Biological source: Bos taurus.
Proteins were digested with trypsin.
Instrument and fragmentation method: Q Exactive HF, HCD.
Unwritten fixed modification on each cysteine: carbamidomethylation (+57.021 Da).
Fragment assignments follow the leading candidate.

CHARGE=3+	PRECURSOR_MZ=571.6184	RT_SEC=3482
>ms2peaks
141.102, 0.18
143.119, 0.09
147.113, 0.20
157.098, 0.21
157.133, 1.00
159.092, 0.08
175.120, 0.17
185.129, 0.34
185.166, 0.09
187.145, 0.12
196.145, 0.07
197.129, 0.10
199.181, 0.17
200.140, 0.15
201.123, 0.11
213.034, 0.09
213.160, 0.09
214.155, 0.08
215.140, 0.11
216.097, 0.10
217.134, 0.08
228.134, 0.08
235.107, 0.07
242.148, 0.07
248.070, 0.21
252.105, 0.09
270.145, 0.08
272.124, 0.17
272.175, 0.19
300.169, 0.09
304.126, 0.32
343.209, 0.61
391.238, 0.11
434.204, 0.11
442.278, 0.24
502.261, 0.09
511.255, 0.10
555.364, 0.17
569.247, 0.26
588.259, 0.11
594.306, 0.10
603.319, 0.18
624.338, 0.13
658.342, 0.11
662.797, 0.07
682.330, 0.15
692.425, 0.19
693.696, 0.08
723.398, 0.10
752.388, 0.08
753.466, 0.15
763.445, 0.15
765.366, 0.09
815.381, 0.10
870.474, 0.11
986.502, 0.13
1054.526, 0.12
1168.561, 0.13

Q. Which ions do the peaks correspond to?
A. 175.120 y1 | 343.209 y3 | 442.278 y4 | 555.364 y5 | 692.425 y6 | 763.445 y7 | 1054.526 y9 | 1168.561 y10 | 185.129 b2 | 157.133 a2

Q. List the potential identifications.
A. AISCLNCMAHLVPAR - 99%

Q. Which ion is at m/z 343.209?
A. The signal at m/z 343.209 corresponds to y3, namely the last 3 residues (PAR), charge 1+.

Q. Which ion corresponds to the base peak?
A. The peak at m/z 157.133 comes from a2, that is, the first 2 residues (AI), charge 1+, minus CO.

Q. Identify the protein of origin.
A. Wolframin (WFS1, G3N348), residues 842 to 856.